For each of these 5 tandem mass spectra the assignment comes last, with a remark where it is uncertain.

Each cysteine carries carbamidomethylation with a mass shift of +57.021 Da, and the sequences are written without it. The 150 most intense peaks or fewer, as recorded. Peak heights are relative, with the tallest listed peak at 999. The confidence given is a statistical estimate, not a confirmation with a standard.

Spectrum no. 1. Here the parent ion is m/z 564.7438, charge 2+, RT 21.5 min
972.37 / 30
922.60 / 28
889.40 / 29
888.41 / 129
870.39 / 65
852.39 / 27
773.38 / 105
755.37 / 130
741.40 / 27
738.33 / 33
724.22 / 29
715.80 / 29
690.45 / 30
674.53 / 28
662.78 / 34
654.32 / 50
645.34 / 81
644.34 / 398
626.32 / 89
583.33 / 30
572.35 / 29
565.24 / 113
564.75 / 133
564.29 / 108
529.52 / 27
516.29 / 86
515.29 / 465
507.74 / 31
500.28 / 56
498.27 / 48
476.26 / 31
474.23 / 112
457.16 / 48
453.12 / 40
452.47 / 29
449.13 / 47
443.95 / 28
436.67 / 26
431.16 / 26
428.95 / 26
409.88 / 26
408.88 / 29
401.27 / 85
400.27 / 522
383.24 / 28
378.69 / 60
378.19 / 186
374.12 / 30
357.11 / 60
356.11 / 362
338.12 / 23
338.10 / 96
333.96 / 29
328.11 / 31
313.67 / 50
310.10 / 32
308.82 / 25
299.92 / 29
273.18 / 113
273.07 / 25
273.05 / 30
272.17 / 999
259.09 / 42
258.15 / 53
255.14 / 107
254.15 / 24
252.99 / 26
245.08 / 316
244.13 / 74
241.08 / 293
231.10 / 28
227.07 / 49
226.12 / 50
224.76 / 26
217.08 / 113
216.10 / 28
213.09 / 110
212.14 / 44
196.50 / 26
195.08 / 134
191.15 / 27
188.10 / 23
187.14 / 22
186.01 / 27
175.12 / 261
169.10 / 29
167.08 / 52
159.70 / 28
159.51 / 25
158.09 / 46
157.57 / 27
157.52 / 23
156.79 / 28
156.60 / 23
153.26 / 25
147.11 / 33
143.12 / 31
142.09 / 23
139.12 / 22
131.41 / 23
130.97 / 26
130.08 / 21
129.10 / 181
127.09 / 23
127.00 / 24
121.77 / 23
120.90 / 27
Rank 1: (pyro)-QEDEEDKPR
How sure: 99%
Other contenders: none in contention
Error: -0.0 ppm
Annotated peaks: 158.09: y1-NH3 | 175.12: y1 | 213.09: a2 | 217.08: int(ED-CO) | 227.07: int(ED-H2O) | 231.10: int(EE-CO) | 241.08: b2 | 244.13: int(DK) | 245.08: int(ED) | 255.14: y2-NH3 | 258.15: y4(2+) | 259.09: int(EE) | 272.17: y2 | 273.18: y2 isotope | 313.67: y5-H2O(2+) | 328.11: a3 | 338.10: b3-H2O | 356.11: b3 | 357.11: b3 isotope | 374.12: int(EDE) | 378.19: y6-H2O(2+) | 378.69: y6-H2O(2+) isotope | 383.24: y3-NH3 | 400.27: y3 | 401.27: y3 isotope | 498.27: y4-NH3 | 515.29: y4 | 516.29: y4 isotope | 564.75: parent(2+) | 565.24: parent(2+) isotope | 626.32: y5-H2O | 644.34: y5 | 645.34: y5 isotope | 755.37: y6-H2O | 773.38: y6 | 870.39: y7-H2O | 888.41: y7 | 889.40: y7 isotope

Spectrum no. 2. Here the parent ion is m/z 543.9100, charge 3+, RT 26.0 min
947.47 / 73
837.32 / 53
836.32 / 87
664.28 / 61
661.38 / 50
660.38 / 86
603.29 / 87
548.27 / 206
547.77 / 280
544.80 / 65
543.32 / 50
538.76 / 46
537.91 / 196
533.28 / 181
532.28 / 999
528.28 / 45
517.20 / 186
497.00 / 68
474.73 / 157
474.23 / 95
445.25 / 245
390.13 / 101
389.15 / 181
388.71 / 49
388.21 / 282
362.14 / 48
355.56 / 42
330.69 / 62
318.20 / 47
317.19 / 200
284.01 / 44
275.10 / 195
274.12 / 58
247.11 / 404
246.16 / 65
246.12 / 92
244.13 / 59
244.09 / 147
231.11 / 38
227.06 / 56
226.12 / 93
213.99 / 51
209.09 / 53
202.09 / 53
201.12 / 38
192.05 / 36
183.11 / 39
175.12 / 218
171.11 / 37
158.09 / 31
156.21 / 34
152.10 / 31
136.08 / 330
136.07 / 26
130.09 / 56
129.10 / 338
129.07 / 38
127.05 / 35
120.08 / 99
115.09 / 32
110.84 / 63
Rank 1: QYDQ(deam)FGDDKSQAAR
How sure: 60%
Other contenders: QYDQFGDDKSQAAR isolated at M+1 (40%)
Either deamidation, or the instrument picked a heavier isotope.
Annotated peaks (best match): 120.08: imm F | 136.08: imm Y | 158.09: y1-NH3 | 175.12: y1 | 244.13: int(DK) | 246.16: y2 | 274.12: b2-H2O | 275.10: b2-NH3 | 317.19: y3 | 318.20: y3 isotope | 330.69: y6(2+) | 388.21: y7(2+) | 388.71: y7(2+) isotope | 389.15: b3-H2O | 390.13: b3-NH3 | 445.25: y4 | 474.23: y9(2+) | 532.28: y5 | 533.28: y5 isotope | 537.91: parent-H2O(3+) | 538.76: y10-H2O(2+) | 547.77: y10(2+) | 548.27: y10(2+) isotope | 603.29: y11-H2O(2+) | 660.38: y6 | 661.38: y6 isotope | 947.47: y9

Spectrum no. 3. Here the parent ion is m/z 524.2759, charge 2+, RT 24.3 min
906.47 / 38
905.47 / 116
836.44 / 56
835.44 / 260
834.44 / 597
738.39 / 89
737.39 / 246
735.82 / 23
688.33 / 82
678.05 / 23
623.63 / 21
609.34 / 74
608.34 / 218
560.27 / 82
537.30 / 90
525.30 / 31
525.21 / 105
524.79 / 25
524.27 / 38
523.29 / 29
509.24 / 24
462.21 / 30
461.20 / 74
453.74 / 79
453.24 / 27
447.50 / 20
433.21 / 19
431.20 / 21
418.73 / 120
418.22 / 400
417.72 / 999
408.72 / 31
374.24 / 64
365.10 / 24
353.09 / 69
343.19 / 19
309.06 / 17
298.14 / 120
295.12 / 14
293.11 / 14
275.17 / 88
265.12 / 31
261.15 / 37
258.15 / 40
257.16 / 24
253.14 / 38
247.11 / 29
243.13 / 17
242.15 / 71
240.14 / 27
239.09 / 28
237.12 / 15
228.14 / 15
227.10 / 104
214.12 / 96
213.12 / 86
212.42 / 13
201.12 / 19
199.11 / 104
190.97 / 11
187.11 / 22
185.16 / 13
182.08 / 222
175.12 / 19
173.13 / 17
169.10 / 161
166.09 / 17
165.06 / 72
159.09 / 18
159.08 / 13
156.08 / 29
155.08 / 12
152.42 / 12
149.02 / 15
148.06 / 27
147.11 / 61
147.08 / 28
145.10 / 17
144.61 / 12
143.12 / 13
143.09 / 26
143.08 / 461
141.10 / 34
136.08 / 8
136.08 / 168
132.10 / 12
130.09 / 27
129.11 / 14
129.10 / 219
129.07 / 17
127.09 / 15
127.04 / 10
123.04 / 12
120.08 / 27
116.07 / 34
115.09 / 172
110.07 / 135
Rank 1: AAAPEAYVQK
How sure: 99%
Other contenders: none in contention
Error: -2.3 ppm
Annotated peaks: 115.09: a2 | 129.10: y1-H2O | 130.09: y1-NH3 | 136.08: imm Y | 141.10: int(AP-CO) | 143.08: b2 | 147.11: y1 | 169.10: int(AP) | 199.11: int(PE-CO) | 214.12: b3 | 227.10: int(PE) | 228.14: int(VQ) | 240.14: int(AAP) | 257.16: y2-H2O | 258.15: y2-NH3 | 275.17: y2 | 298.14: int(APE) | 374.24: y3 | 417.72: y7(2+) | 418.22: y7(2+) isotope | 418.73: y7(2+) 2nd isotope | 453.24: y8(2+) | 461.20: int(PEAY) | 462.21: int(PEAY) isotope | 537.30: y4 | 560.27: int(PEAYV) | 608.34: y5 | 609.34: y5 isotope | 688.33: int(PEAYVQ) | 737.39: y6 | 738.39: y6 isotope | 834.44: y7 | 835.44: y7 isotope | 836.44: y7 2nd isotope | 905.47: y8 | 906.47: y8 isotope

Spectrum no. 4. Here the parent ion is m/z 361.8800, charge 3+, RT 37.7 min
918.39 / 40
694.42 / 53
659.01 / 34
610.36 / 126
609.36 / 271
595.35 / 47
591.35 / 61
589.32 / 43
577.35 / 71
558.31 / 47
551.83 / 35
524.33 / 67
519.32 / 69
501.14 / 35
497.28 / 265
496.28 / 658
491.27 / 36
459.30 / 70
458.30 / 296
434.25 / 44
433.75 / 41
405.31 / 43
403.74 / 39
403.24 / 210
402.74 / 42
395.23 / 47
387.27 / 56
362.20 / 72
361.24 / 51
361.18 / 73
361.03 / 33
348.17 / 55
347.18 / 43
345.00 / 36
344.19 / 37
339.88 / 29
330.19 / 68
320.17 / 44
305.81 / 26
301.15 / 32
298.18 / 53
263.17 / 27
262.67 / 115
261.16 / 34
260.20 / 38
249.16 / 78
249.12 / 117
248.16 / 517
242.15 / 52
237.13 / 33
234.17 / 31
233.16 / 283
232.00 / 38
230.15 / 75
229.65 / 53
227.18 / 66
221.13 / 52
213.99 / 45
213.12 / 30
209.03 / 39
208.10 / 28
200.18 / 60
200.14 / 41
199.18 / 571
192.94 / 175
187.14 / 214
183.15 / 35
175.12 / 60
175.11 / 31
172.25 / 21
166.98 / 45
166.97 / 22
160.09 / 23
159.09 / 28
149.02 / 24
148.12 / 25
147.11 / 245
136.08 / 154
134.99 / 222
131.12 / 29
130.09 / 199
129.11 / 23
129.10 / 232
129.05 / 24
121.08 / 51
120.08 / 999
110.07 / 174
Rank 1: FIQ(deam)VHPITK
How sure: 60%
Other contenders: FIQVHPITK isolated at M+1 (30%)
Either deamidation, or the instrument picked a heavier isotope.
Annotated peaks (best match): 110.07: imm H | 120.08: imm F | 121.08: imm F isotope | 129.10: y1-H2O | 130.09: y1-NH3 | 147.11: y1 | 148.12: y1 isotope | 229.65: y4(2+) | 230.15: y2-H2O | 233.16: a2 | 234.17: a2 isotope | 237.13: int(VH) | 248.16: y2 | 249.16: y2 isotope | 261.16: b2 | 298.18: y5(2+) | 403.24: y7-H2O(2+) | 403.74: y7-H2O(2+) isotope | 458.30: y4 | 459.30: y4 isotope | 577.35: y5-H2O | 595.35: y5 | 694.42: y6

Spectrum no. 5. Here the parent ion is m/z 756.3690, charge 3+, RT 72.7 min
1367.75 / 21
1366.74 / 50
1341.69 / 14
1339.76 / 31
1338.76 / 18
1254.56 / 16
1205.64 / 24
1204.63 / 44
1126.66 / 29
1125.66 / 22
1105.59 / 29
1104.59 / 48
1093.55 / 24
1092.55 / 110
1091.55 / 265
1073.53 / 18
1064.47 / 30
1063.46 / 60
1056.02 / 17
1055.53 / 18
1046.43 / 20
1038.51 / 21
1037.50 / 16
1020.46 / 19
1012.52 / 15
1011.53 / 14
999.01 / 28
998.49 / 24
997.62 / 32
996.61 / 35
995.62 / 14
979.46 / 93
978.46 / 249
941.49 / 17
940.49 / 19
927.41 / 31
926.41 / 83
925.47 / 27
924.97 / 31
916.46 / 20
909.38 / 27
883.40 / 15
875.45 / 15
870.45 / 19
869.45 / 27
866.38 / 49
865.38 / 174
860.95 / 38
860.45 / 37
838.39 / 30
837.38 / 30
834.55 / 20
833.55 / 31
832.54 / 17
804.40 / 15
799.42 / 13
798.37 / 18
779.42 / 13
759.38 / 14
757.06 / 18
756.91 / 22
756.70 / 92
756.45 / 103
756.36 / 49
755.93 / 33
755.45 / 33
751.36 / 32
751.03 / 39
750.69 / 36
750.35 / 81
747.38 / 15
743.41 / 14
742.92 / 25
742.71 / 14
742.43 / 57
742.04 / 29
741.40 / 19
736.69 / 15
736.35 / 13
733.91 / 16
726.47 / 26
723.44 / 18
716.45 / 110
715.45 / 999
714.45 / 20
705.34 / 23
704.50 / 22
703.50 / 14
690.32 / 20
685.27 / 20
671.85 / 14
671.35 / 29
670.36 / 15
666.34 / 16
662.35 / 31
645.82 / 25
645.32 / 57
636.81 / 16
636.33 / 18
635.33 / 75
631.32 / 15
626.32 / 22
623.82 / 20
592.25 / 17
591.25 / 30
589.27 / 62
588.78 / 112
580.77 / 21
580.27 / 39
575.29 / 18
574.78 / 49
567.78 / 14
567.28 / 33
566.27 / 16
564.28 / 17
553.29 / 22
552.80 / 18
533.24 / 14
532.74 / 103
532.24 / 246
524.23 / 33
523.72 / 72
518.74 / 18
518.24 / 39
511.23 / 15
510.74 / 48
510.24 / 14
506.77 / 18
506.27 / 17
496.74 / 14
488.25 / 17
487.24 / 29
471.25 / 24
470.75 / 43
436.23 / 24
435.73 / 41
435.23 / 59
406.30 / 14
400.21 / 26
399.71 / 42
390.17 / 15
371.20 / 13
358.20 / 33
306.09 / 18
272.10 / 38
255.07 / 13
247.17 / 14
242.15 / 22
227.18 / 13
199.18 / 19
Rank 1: (carb)-NNFEHIQHIIIDDAQNFR
How sure: 99%
Other contenders: none in contention
Error: -1.2 ppm
Annotated peaks: 199.18: int(II-CO) | 227.18: int(II) | 242.15: int(IQ) | 255.07: b2-NH3 | 272.10: b2 | 390.17: int(QNF) | 523.72: b8-NH3(2+) | 524.23: b8-NH3(2+) isotope | 532.24: b8(2+) | 532.74: b8(2+) isotope | 533.24: b8(2+) 2nd isotope | 580.27: b9-NH3(2+) | 580.77: b9-NH3(2+) isotope | 588.78: b9(2+) | 635.33: y5 | 636.33: y5 isotope | 636.81: b10-NH3(2+) | 645.32: b10(2+) | 645.82: b10(2+) isotope | 662.35: y11-H2O(2+) | 671.35: y11(2+) | 671.85: y11(2+) isotope | 685.27: b5 | 750.35: y6 | 751.36: y6 isotope | 759.38: b12(2+) | 860.45: y14(2+) | 860.95: y14(2+) isotope | 865.38: y7 | 866.38: y7 isotope | 909.38: b7-NH3 | 916.46: y15-NH3(2+) | 924.97: y15(2+) | 925.47: y15(2+) isotope | 926.41: b7 | 927.41: b7 isotope | 978.46: y8 | 979.46: y8 isotope | 1046.43: b8-NH3 | 1055.53: y17(2+) | 1056.02: y17(2+) isotope | 1063.46: b8 | 1064.47: b8 isotope | 1073.53: y9-H2O | 1091.55: y9 | 1092.55: y9 isotope | 1093.55: y9 2nd isotope | 1204.63: y10 | 1205.64: y10 isotope | 1341.69: y11

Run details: The material is from Homo sapiens. Digest: trypsin. The fragments were produced by HCD.